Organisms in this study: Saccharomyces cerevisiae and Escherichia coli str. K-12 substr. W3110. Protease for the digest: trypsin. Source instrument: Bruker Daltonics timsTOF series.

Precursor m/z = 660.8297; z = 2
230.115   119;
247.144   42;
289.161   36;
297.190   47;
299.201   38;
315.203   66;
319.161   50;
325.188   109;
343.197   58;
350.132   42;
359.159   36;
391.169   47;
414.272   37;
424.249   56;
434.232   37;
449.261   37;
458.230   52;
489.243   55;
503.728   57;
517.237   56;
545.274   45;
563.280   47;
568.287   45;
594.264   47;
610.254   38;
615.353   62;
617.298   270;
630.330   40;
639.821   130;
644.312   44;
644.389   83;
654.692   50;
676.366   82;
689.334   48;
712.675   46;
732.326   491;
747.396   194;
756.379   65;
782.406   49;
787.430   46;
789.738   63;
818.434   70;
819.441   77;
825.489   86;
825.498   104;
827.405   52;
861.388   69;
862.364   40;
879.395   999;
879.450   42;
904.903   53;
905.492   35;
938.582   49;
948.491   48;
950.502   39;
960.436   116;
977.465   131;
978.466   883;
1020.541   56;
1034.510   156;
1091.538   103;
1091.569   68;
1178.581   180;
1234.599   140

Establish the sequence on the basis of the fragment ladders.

The precursor m/z of 660.8297 at charge 2+ translates to a neutral mass of 1319.645 Da.

y ions: C-terminus first, starting mass water plus a proton (19.018):
y2 289.161: +270.143 = a gap that fits N + R (order open)
y4 489.243: +200.082 = a gap that fits A + E (order open)
y5 617.298: +128.055 = Q
y6 732.326: +115.028 = D
y7 879.395: +147.069 = F
y8 978.466: +99.071 = V
y9 1091.538: +113.072 = L/I
y10 1178.581: +87.043 = S
From the last y ion up to MH+: 142.07 = maybe A + A

The b ladder begins at 1.007 (a proton) and is read from the N-terminus:
b(n) 230.115: +229.108 = a gap that fits Q + T (order open)
b(n) 343.197: +113.082 = L/I

So far the sequence reads <142.07>SLVFDQ<200.082><270.143>, with masses in place of the unread parts. Any L could be I.

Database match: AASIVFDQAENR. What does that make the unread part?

142.07 Da is AA, whose residues add up to 142.074.
200.082 Da is AE, whose residues add up to 200.080.
270.143 Da is NR, whose residues add up to 270.144.
The peptide's calculated mass is 1319.647 Da.

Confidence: 0.99
Peak identities:
  879.395 y(7)
  978.466 y(8)
  732.326 y(6)
  617.298 y(5)
  1178.581 y(10)
  230.115 b(3)
  325.188 b(4)-18
  1091.538 y(9)
  861.388 y(7)-18
  315.203 a(4)
  343.197 b(4)
  424.249 b(5)-18
  489.243 y(4)
  247.144 VF internal
  862.364 y(7)-17
  289.161 y(2)